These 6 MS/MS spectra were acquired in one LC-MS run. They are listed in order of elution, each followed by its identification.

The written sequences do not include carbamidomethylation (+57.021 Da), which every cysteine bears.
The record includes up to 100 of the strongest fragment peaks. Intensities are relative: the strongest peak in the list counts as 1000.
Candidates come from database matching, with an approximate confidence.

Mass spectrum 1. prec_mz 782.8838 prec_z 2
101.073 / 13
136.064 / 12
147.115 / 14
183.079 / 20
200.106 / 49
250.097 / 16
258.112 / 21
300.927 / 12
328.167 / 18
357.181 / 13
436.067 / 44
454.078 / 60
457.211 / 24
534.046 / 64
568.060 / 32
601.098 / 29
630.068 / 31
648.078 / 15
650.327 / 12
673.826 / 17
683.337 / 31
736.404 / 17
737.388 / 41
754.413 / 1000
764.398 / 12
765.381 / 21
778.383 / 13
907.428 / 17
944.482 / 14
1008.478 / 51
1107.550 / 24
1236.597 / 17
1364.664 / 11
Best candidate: AQQEVTEQEM[Oxidation]QVK as its M+1 isotope
Match confidence: firm, 99%
Lower-ranked matches: n/a
Backbone bonds with an ion: 8 of 12
Neutral mass: 1563.753 Da (M+1 peak)
Residues the ladder does not order: A1-Q2, E9-V12
Peak labels:
m/z 1008.478: y8
m/z 200.106: b2
m/z 457.211: b4
m/z 1107.550: y9
m/z 183.079: b2-17
m/z 328.167: b3
m/z 1236.597: y10
m/z 673.826: y11-18(2+)
m/z 907.428: y7
m/z 944.482: y8-64
m/z 147.115: y1
m/z 101.073: imm. Q
m/z 778.383: y6
m/z 650.327: y5
m/z 1364.664: y11

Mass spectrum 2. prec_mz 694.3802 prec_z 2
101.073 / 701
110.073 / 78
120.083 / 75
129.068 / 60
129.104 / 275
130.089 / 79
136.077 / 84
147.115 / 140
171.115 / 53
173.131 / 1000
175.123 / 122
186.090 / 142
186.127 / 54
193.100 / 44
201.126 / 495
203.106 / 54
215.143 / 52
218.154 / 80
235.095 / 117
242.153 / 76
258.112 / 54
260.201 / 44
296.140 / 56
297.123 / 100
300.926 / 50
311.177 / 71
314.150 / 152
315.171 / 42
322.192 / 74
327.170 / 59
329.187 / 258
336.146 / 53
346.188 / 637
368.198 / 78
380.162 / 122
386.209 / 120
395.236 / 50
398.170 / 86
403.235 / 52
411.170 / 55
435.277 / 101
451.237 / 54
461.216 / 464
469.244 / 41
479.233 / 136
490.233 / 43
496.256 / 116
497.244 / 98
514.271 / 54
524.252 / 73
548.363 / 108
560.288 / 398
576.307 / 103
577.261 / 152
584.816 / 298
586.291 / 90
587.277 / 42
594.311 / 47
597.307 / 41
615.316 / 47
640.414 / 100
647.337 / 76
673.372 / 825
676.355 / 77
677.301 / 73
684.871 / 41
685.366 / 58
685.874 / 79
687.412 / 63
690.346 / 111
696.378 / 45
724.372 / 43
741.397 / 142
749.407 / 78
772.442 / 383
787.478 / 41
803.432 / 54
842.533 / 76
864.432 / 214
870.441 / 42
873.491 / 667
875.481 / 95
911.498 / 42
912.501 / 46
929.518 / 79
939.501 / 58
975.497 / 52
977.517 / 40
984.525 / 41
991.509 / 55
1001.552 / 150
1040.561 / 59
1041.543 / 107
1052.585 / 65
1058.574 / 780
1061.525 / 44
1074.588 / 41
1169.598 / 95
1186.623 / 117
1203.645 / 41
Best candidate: SLQGQTVLVDGNR as its M+1 isotope
Match confidence: firm, 99%
Lower-ranked matches: n/a
Backbone bonds with an ion: 10 of 12
Neutral mass: 1386.746 Da (M+1 peak)
Residues the ladder does not order: S1-L2, G11-N12
Peak labels:
m/z 173.131: a2
m/z 673.372: y6
m/z 1058.574: y10
m/z 101.073: imm. Q
m/z 873.491: y8
m/z 346.188: y3
m/z 201.126: b2
m/z 461.216: y4
m/z 560.288: y5
m/z 772.442: y7
m/z 584.816: y11-18(2+)
m/z 329.187: b3
m/z 314.150: int(QGQ)
m/z 1001.552: y9
m/z 186.090: int(QG)
m/z 175.123: y1
m/z 386.209: b4
m/z 1186.623: y11
m/z 496.256: b5-18
m/z 1041.543: y10-17
m/z 497.244: b5-17
m/z 1169.598: y11-17
m/z 685.874: p-17(2+)+i
m/z 368.198: b4-18
m/z 242.153: int(LQ)
m/z 311.177: b3-18
m/z 1040.561: y10-18
m/z 685.366: p-17(2+)
m/z 514.271: b5
m/z 615.316: b6
m/z 696.378: b7-18
m/z 684.871: p-18(2+)
m/z 984.525: y9-17
m/z 597.307: b6-18

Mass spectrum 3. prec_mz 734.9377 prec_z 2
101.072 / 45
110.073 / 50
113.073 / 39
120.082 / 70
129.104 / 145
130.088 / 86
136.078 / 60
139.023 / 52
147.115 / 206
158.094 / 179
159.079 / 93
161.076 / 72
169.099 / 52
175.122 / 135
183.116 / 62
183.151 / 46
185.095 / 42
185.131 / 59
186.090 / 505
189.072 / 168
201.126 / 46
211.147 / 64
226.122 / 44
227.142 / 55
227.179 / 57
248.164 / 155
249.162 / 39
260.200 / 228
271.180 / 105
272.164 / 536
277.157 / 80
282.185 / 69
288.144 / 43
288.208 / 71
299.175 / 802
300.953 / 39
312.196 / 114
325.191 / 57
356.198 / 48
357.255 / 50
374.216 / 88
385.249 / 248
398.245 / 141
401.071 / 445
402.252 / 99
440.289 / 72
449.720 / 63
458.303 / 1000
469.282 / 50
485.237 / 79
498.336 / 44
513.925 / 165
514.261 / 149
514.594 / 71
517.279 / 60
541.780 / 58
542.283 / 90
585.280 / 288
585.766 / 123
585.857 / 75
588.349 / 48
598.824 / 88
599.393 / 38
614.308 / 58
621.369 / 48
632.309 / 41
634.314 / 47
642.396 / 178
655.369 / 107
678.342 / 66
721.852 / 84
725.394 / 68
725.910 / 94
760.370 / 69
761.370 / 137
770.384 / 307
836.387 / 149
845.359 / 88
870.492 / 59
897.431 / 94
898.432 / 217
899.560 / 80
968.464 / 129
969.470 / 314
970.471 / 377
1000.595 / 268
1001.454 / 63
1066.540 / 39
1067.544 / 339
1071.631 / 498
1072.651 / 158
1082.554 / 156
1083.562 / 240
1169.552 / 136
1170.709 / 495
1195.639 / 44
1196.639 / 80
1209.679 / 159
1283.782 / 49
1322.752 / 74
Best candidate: NAIVATGSRPIEIK
Match confidence: firm, 99%
Lower-ranked matches: n/a
Backbone bonds with an ion: 7 of 13
Neutral mass: 1467.861 Da
Peptide ends: one end was not made by the enzyme
Residues the ladder does not order: N1-A2, T6-R9, P10-E12
Peak labels:
m/z 299.175: b3
m/z 272.164: int(VAT)
m/z 186.090: b2
m/z 1071.631: y10
m/z 1170.709: y11
m/z 1000.595: y9
m/z 385.249: int(IVAT)
m/z 260.200: y2
m/z 147.115: y1
m/z 158.094: a2
m/z 642.396: y12(2+)
m/z 1209.679: b12
m/z 129.104: y1-18
m/z 398.245: b4
m/z 271.180: a3
m/z 130.088: y1-17
m/z 585.857: y11(2+)
m/z 1322.752: b13
m/z 870.492: b9
m/z 469.282: b5
m/z 1283.782: y12

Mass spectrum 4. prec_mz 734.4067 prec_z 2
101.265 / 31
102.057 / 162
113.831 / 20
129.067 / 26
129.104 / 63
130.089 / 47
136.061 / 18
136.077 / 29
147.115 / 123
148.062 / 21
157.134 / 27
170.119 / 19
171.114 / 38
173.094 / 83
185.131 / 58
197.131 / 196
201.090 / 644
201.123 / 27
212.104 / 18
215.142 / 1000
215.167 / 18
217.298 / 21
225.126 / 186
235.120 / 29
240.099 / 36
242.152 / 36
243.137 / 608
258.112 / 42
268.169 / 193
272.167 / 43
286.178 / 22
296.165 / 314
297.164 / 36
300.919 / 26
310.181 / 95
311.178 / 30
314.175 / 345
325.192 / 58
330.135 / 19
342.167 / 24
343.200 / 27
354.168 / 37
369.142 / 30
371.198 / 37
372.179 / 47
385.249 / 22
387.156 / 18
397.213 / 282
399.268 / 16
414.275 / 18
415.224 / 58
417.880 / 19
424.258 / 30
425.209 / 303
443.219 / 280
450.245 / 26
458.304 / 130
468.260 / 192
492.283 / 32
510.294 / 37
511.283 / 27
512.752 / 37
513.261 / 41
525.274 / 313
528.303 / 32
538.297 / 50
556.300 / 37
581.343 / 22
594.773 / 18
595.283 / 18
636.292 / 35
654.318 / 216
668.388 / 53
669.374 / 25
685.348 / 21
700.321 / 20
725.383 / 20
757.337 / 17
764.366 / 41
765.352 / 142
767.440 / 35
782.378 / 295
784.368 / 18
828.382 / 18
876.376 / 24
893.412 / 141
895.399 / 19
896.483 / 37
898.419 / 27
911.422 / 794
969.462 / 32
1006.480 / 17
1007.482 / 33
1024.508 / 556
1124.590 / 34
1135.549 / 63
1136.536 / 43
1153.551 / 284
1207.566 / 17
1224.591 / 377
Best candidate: LGATVEEVSLPHSK as its M+1 isotope
Match confidence: good, 90%
Lower-ranked matches: n/a
Backbone bonds with an ion: 10 of 13
Neutral mass: 1466.799 Da (M+1 peak)
Residues the ladder does not order: L1-G2, V8-S9, H12-S13
Peak labels:
m/z 468.260: y4
m/z 102.057: imm. E
m/z 147.115: y1
m/z 129.104: y1-18
m/z 325.192: b4-18
m/z 130.089: y1-17
m/z 513.261: y9(2+)
m/z 171.114: b2
m/z 896.483: y8
m/z 371.198: y3
m/z 242.152: b3
m/z 767.440: y7
m/z 1124.590: y10
m/z 424.258: b5-18
m/z 343.200: b4
m/z 450.245: y4-18
m/z 581.343: y5
m/z 725.383: p-17(2+)

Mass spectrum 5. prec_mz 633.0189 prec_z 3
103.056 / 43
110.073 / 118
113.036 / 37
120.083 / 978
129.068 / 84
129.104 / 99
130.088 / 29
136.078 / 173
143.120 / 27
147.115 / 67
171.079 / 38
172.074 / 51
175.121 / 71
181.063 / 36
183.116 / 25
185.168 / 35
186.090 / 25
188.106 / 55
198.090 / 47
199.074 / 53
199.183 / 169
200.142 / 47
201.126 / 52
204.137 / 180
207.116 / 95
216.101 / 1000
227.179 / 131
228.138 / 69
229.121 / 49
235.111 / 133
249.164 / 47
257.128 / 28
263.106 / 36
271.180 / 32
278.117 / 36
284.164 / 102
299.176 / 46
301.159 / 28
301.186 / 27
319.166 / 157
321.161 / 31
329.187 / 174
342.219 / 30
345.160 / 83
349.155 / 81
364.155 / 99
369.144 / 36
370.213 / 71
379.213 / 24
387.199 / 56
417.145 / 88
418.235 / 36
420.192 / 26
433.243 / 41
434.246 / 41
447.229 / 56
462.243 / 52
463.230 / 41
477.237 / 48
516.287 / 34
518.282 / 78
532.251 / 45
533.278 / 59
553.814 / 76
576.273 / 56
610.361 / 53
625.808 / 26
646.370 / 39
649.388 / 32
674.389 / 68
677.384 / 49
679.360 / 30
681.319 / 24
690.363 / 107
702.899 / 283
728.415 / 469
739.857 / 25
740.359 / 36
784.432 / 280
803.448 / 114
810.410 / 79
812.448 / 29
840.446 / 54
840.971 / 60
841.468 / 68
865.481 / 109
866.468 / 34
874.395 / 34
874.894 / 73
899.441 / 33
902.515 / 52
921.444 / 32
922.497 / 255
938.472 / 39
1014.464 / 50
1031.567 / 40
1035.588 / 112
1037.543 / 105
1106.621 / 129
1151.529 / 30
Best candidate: TNIYGGAIALGHPIGASGAR as its M+1 isotope
Match confidence: firm, 99%
Lower-ranked matches: n/a
Backbone bonds with an ion: 11 of 19
Neutral mass: 1896.035 Da (M+1 peak)
Residues the ladder does not order: T1-N2, G6-A7, P13-A19
Peak labels:
m/z 216.101: b2
m/z 728.415: y8
m/z 702.899: y16(2+)
m/z 784.432: y17(2+)
m/z 922.497: y10
m/z 329.187: b3
m/z 136.078: imm. Y
m/z 1106.621: y12
m/z 110.073: imm. H
m/z 1035.588: y11
m/z 865.481: y9
m/z 129.068: int(GA)
m/z 349.155: int(YGGA)
m/z 553.814: y12(2+)
m/z 175.121: y1
m/z 228.138: int(NI)
m/z 841.468: y18(2+)+i
m/z 674.389: y15(2+)
m/z 840.971: y18(2+)
m/z 188.106: a2
m/z 610.361: y13(2+)
m/z 199.074: b2-17
m/z 200.142: int(NI-28)
m/z 198.090: b2-18
m/z 299.176: int(GGAI)
m/z 532.251: b5-17
m/z 433.243: y9(2+)
m/z 1031.567: b11
m/z 278.117: int(YGG)
m/z 186.090: int(GGA)
m/z 379.213: int(ALGH)

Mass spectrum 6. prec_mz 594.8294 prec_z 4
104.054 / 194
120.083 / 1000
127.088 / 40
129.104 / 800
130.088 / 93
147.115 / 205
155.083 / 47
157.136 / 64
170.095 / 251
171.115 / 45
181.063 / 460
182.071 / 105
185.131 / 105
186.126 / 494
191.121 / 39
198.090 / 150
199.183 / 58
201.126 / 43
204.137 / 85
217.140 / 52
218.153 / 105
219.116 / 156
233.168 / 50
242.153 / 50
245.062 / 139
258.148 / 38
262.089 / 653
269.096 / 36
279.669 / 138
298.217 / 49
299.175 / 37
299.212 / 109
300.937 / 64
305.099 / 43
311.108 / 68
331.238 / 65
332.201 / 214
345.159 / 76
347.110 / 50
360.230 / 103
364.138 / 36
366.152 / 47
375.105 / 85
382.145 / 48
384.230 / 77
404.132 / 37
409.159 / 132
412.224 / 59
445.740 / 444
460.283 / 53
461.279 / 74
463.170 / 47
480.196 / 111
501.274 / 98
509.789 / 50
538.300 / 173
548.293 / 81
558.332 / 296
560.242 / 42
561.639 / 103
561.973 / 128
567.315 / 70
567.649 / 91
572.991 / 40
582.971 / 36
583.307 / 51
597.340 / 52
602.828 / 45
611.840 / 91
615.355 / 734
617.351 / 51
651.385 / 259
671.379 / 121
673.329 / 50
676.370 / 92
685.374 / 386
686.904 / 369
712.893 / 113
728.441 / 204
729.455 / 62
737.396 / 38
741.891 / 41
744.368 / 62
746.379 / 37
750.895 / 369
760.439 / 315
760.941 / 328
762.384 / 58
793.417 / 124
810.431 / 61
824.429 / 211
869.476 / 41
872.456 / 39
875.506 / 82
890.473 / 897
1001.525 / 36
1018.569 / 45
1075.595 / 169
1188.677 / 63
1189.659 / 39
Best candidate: SGLKDPNRPIGSFMFLGPTGVGK as its M+1 isotope
Match confidence: firm, 99%
Lower-ranked matches: n/a
Backbone bonds with an ion: 12 of 22
Neutral mass: 2375.288 Da (M+1 peak)
Residues the ladder does not order: S1-L3, K4-D5, P6-S12, G20-V21
Peak labels:
m/z 120.083: imm. F
m/z 129.104: y1-18
m/z 615.355: y7
m/z 186.126: y2-18
m/z 685.374: b13(2+)
m/z 750.895: b14(2+)
m/z 558.332: y6
m/z 824.429: b15(2+)
m/z 147.115: y1
m/z 728.441: y8
m/z 104.054: imm. M
m/z 279.669: y6(2+)
m/z 299.212: int(GLK)
m/z 360.230: y4
m/z 501.274: b5
m/z 130.088: y1-17
m/z 676.370: b13-18(2+)
m/z 611.840: b12(2+)
m/z 204.137: y2
m/z 875.506: y9
m/z 461.279: y5
m/z 412.224: int(PTGVG)
m/z 597.340: y7-18
m/z 366.152: int(SFM)
m/z 602.828: b12-18(2+)
m/z 741.891: b14-18(2+)
m/z 872.456: b16-17(2+)
m/z 258.148: b3
m/z 299.175: y7-18(2+)

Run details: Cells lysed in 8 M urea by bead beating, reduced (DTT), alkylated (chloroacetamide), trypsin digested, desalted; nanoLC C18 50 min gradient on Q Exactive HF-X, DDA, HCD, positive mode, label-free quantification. Conditions of this sample: material: bacterial cells; medium: meat simulation medium; time: exponential growth phase. Enzyme used for proteolysis: trypsin. MS/MS on Q Exactive HF-X, fragmentation by HCD.